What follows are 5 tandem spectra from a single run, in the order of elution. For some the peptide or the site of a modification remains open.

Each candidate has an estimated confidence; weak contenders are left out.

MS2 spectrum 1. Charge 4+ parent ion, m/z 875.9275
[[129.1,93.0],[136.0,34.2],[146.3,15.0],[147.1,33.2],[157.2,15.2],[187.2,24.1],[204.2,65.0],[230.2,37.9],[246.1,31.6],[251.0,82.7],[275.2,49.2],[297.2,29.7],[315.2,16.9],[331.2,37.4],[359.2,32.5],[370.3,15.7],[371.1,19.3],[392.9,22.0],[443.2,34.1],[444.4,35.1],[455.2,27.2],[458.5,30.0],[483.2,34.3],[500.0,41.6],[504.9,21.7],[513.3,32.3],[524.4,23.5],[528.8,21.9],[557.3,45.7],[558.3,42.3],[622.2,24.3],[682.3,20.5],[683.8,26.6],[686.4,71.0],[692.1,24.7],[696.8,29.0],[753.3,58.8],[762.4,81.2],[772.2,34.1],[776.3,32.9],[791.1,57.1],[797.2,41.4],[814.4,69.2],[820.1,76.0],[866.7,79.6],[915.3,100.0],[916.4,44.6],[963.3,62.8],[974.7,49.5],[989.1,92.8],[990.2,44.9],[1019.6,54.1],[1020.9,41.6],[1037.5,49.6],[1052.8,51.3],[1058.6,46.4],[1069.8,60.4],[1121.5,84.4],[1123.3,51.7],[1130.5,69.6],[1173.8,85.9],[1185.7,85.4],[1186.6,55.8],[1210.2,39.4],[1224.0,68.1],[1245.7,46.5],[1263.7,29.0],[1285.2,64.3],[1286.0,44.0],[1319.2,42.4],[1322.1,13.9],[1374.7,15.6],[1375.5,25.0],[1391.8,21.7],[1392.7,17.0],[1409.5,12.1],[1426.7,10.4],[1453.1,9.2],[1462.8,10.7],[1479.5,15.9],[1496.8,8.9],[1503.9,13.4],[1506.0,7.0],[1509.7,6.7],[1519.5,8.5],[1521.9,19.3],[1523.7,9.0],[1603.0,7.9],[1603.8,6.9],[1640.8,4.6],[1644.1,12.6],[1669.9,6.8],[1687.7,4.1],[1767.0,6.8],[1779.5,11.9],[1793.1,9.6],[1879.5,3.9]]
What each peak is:
* 147.1 = y1
* 204.2 = y2
* 275.2 = y3
* 443.2 = y5
* 557.3 = y7
* 686.4 = y8
* 458.5 = y10^2+
* 1130.5 = y12
* 1426.7 = y15
* 1523.7 = y16
* 762.4 = y16^2+
* 753.3 = y22^3+
* 772.2 = y23^3+
* 129.1 = b2
* 297.2 = b4
* 483.2 = b5
* 1509.7 = b14
* 1767.0 = b16
* 989.1 = b18^2+
* 1037.5 = b19^2+
* 692.1 = b19^3+
* 1121.5 = b21^2+
* 1185.7 = b22^2+
* 791.1 = b22^3+
* 455.2 = a5
* 622.2 = b12^2+ or b17^3+
* 814.4 = y9 or b8
* 820.1 = b15^2+ or b23^3+
Match: AGPAWMVTRSEGHEEKPLPPAQSQTQEGGPAAGK with an M+1 precursor (favoured, 70%); else AGPAWMVTRSEGHEEKPLPPAQ(+0.98)SQTQEGGPAAGK (outside chance, 10%); else AGPAWMVTRSEGHEEKPLPPAQSQ(+0.98)TQEGGPAAGK (outside chance, 5%)

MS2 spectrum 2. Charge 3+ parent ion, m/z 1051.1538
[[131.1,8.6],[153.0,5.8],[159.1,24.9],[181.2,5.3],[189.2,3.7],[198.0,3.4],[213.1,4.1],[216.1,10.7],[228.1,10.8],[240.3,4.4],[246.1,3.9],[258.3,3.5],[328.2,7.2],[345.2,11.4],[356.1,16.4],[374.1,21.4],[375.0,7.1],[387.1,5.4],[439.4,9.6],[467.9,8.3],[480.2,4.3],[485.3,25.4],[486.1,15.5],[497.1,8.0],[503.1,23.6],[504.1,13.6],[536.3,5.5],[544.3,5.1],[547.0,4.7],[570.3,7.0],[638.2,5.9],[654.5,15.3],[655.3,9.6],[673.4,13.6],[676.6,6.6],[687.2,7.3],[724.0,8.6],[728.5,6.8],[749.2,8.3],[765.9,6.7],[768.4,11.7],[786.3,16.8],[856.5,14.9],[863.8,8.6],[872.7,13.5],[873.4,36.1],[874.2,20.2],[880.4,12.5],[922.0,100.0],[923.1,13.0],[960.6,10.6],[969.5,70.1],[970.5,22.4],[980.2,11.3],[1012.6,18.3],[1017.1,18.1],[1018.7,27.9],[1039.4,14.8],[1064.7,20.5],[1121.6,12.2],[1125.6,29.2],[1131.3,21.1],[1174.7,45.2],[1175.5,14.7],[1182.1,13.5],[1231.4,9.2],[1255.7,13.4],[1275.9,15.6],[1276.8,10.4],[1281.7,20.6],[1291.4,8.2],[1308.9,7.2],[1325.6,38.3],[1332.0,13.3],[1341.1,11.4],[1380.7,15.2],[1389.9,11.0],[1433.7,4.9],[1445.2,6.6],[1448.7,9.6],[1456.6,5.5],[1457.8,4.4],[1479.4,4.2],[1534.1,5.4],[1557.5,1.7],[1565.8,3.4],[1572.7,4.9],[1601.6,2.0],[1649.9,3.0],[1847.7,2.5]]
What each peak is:
* 189.2 = y3^2+
* 969.5 = y9
* 654.5 = y12^2+
* 873.4 = y16^2+
* 922.0 = y17^2+
* 1131.3 = y21^2+
* 1174.7 = y22^2+
* 1231.4 = y23^2+
* 1281.7 = y24^2+
* 1325.6 = y25^2+
* 1389.9 = y26^2+
* 159.1 = b2
* 246.1 = b3
* 374.1 = b4
* 503.1 = b5
* 1456.6 = y13-H2O
* 1125.6 = y22-H3PO4^2+
* 1182.1 = y23-H3PO4^2+
* 1380.7 = y26-H2O^2+
* 228.1 = b3-H2O
* 356.1 = b4-H2O
* 673.4 = b7-H2O
* 786.3 = b8-H2O
* 1291.4 = b13-H2O
* 1572.7 = b16-H2O
* 131.1 = a2
* 485.3 = y9^2+ or b5-H2O
* 1064.7 = y20-H2O^2+ or y10-H2O
* 1018.7 = prec-H3PO4^3+
* 375.0 = b4 isotope
* 970.5 = y9 isotope
Match: SASQESTLSDDSTPPSSS(+79.97)PKIPGGPRQETK (favoured, 75%); else SASQESTLSDDSTPPSS(+79.97)SPKIPGGPRQETK (outside chance, 10%); else SASQESTLSDDSTPPS(+79.97)SSPKIPGGPRQETK (outside chance, 10%)
The peaks do not settle the modification site.

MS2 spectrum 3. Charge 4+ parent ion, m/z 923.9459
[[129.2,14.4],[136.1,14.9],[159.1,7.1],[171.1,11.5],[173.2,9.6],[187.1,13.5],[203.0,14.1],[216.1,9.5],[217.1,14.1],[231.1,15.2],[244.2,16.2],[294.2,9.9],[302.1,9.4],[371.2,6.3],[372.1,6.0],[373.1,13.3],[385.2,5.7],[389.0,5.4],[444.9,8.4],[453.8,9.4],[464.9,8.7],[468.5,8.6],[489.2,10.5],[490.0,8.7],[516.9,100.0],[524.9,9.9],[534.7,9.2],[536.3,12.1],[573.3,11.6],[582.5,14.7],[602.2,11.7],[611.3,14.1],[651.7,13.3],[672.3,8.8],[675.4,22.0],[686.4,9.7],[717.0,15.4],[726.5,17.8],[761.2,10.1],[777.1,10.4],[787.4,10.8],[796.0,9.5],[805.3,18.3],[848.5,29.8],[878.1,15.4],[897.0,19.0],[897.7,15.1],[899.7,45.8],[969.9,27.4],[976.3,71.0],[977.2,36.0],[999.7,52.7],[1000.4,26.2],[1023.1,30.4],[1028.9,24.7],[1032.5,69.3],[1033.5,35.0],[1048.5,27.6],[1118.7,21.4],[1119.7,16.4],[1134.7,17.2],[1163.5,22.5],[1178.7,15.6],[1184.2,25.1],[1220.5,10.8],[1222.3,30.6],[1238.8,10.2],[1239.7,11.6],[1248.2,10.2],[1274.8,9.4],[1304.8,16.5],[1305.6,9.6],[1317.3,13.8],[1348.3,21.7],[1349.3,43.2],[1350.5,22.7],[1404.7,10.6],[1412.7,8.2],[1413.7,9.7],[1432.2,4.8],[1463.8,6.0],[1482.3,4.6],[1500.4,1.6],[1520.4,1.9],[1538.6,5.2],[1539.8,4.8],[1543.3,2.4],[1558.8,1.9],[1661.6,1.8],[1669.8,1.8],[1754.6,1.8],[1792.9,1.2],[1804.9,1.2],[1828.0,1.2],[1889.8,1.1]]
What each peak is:
* 294.2 = y5^2+
* 371.2 = y7^2+
* 468.5 = y9^2+
* 1032.5 = y10
* 516.9 = y10^2+
* 573.3 = y11^2+
* 651.7 = y13^2+
* 848.5 = y17^2+
* 969.9 = y19^2+
* 1178.7 = y23^2+
* 1222.3 = y24^2+
* 244.2 = b2
* 373.1 = b6^2+
* 464.9 = b8^2+
* 1538.6 = b14
* 878.1 = b16^2+
* 129.2 = y1-H2O
* 216.1 = a2 or y4^2+
* 136.1 = Imm-Y
* 1033.5 = y10 isotope
* 1539.8 = b14 isotope
Match: NEQESRLAASYSSDSENQGSYSGVIPPPPGRGQVK with an M+1 precursor (secure, 98%)
Molecular formula: C155H243N47O58; Calculated mass: 3690.7510 Da; Cleavages seen: 14 of 34

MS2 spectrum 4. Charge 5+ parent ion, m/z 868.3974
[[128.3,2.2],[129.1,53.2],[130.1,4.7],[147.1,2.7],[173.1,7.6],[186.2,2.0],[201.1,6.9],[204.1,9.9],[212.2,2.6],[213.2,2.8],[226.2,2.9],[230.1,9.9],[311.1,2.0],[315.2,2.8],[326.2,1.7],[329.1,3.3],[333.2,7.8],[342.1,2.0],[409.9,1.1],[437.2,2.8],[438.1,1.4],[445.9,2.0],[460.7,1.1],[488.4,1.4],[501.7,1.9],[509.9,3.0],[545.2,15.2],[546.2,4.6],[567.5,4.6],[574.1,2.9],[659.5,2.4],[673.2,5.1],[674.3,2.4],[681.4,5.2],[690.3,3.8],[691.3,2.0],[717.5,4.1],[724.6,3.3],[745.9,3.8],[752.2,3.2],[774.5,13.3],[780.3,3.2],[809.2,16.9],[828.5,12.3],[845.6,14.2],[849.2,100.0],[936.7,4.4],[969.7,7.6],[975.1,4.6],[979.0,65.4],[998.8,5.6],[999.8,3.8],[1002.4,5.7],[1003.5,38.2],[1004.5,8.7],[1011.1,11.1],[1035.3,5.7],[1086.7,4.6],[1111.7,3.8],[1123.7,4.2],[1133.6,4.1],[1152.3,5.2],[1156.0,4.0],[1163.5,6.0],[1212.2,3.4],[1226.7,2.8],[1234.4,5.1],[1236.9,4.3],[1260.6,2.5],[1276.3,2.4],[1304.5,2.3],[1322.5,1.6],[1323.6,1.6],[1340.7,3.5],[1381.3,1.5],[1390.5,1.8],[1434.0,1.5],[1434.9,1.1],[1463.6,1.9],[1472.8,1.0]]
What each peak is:
* 147.1 = y1
* 204.1 = y2
* 333.2 = y3
* 545.2 = y5
* 673.2 = y6
* 1002.4 = y9
* 1133.6 = y10
* 201.1 = b2
* 329.1 = b3
* 509.9 = b9^2+
* 659.5 = b12^2+
* 845.6 = b15^2+
* 1226.7 = b21^2+
* 129.1 = y1-H2O
* 315.2 = y3-H2O
* 1086.7 = y20-H3PO4^2+
* 1340.7 = y24-H3PO4^2+
* 311.1 = b3-H2O
* 173.1 = a2
* 849.2 = prec-H3PO4^5+
* 546.2 = y5 isotope
Match: VTKPDLVHQEAVDKEESYES(+79.97)SGEHESLTMESLKPDEGK (outside chance, 35%); else VTKPDLVHQEAVDKEESYESS(+79.97)GEHESLTMESLKPDEGK (outside chance, 35%); else VTKPDLVHQEAVDKEES(+79.97)YESSGEHESLTMESLKPDEGK (outside chance, 10%); else VTKPDLVHQEAVDKEESYESSGEHES(+79.97)LTMESLKPDEGK (outside chance, 10%)
The peaks do not settle the modification site.

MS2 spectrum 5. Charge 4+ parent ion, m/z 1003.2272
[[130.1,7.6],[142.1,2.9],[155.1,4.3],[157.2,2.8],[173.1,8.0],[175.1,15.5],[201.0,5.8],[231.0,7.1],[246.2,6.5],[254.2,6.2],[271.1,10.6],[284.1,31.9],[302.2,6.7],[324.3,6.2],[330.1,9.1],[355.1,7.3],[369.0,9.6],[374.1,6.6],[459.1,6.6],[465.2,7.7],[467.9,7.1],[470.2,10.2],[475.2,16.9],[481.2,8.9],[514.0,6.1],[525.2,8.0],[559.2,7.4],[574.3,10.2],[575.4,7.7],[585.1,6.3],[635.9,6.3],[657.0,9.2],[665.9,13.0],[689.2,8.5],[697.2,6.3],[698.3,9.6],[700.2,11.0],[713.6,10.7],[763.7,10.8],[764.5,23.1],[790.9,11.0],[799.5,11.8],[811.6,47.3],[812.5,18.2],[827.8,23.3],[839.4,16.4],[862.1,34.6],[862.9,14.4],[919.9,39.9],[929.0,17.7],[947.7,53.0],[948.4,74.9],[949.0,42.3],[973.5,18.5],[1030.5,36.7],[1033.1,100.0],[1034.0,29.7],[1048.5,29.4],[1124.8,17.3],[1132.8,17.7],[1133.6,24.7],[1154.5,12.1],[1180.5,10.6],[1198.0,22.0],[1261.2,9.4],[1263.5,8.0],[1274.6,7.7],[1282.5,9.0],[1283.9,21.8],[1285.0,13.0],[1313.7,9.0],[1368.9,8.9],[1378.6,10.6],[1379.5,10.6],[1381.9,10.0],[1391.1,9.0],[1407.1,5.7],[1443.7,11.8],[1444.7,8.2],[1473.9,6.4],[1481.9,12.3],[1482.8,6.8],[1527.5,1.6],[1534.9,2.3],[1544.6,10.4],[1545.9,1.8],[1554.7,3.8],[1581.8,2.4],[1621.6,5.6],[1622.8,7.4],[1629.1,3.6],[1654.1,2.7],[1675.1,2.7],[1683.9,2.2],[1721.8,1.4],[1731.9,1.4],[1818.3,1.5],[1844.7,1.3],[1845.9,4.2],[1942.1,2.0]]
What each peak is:
* 175.1 = y1
* 246.2 = y2
* 374.1 = y3
* 475.2 = y4
* 574.3 = y5
* 839.4 = y8
* 1282.5 = y12
* 811.6 = y15^2+
* 862.1 = y16^2+
* 919.9 = y17^2+
* 948.4 = y18^2+
* 1033.1 = y20^2+
* 689.2 = y20^3+
* 1132.8 = y22^2+
* 1198.0 = y23^2+
* 1283.9 = y25^2+
* 1368.9 = y27^2+
* 1481.9 = y29^2+
* 201.0 = b2
* 1048.5 = b10
* 525.2 = b10^2+
* 1274.6 = b12
* 1545.9 = b15
* 973.5 = b19^2+
* 157.2 = y1-H2O
* 254.2 = b3-H2O
* 1030.5 = b10-H2O
* 1313.7 = b13-H2O
* 173.1 = a2
Match: Q(+0.98)AAAQPHTEIPEGITAEEAGIGDTPNQEDQAAGHVTQAR (outside chance, 30%); else QAAAQPHTEIPEGITAEEAGIGDTPNQEDQ(+0.98)AAGHVTQAR (outside chance, 15%); else QAAAQPHTEIPEGITAEEAGIGDTPNQEDQAAGHVTQAR with an M+1 precursor (outside chance, 15%); else QAAAQ(+0.98)PHTEIPEGITAEEAGIGDTPNQEDQAAGHVTQAR (outside chance, 15%)

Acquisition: Species: Mus musculus. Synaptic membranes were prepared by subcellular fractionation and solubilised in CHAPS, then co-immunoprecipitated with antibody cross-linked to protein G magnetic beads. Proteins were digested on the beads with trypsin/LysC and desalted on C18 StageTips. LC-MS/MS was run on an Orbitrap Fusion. Proteins were digested with trypsin. Instrument used: Orbitrap Fusion. Fragmentation used: HCD. The fragment scans are low resolution (about ±0.5 m/z).